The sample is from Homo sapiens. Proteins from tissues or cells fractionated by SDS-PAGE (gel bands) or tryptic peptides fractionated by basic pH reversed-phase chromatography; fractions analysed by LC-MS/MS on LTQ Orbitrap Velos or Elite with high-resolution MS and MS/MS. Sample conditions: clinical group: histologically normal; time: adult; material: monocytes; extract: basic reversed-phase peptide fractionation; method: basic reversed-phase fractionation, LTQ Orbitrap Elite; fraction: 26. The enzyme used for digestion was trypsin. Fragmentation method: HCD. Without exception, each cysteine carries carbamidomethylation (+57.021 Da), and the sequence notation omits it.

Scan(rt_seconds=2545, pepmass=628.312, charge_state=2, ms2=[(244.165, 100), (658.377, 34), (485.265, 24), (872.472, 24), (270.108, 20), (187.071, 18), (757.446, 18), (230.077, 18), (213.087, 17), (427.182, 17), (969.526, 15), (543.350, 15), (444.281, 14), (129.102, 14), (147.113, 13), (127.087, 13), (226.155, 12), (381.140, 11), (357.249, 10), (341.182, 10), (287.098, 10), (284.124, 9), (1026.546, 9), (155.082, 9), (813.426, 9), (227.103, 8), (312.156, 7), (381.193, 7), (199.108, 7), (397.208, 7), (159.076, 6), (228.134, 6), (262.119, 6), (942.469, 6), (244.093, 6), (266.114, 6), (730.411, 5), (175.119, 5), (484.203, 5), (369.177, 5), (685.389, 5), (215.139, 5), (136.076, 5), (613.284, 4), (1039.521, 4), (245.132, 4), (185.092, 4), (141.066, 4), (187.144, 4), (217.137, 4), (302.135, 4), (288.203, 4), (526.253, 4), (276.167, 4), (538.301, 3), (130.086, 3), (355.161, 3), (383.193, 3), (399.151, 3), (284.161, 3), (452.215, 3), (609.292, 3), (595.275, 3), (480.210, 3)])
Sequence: [+43.0058]-GEGPDVDVSLPK
Reliability: 0.99
Other contenders: n/a
Modifications: carbamylation on the N-terminus; Elemental formula: C53H86N14O21; Calculated monoisotopic mass: 1254.6092 Da; Bond coverage: 10 of 11; Organism: Homo sapiens; Order taken from the database: G1-E2
Peak identities: 147.11 is y1; 244.17 is y2; 357.25 is y3; 444.28 is y4; 543.35 is y5; 658.38 is y6; 757.45 is y7; 872.47 is y8; 969.53 is y9; 485.27 is y9^2+; 1026.55 is y10; 230.08 is b2; 287.10 is b3; 129.10 is y1-18; 130.09 is y1-17; 226.16 is y2-18; 127.09 is GP-28 internal; 155.08 is GP internal; 159.08 is EG-28 internal; 185.09 is PD-28 internal; 187.07 is EG internal; 213.09 is PD internal; 266.11 is EGP-18 internal; 270.11 is GPD internal; 284.12 is EGP internal; 302.14 is DVS internal; 312.16 is PDV internal; 369.18 is GPDV internal; 399.15 is EGPD internal; 427.18 is PDVD internal; 526.25 is PDVDV internal; 613.28 is PDVDVS internal